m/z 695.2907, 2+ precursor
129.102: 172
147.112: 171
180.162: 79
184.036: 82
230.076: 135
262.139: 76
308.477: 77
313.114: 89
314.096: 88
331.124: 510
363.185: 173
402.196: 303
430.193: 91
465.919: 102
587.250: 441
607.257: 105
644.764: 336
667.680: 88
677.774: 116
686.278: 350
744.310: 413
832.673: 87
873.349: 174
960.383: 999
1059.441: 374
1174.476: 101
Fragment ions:
y1 147.112
y2 262.139
y3 363.185
y5 607.257
y6 744.310
y7 873.349
y8 960.383
y9 1059.441
y10 1174.476
y11 2+ 644.764
b3 331.124
b4 430.193
y1-H2O 129.102
b3-H2O 313.114
b3-NH3 314.096
a4 402.196
prec-H2O 2+ 686.278
internal NN(+0.98) 230.076
Suggested sequence: TNN(+0.98)VSEHEDTDK (60%) / TN(+0.98)NVSEHEDTDK (40%)
These differ only in where the modification sits.
From protein: Coatomer subunit beta (COPB1, P53618)

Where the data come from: The sample derives from Homo sapiens. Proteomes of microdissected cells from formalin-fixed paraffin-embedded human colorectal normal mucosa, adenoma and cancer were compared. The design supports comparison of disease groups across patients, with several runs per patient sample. Sample details: material: colorectal tissue, microdissected cells (FFPE); clinical group: adenoma. Proteins were digested with trypsin. Fragmented by HCD.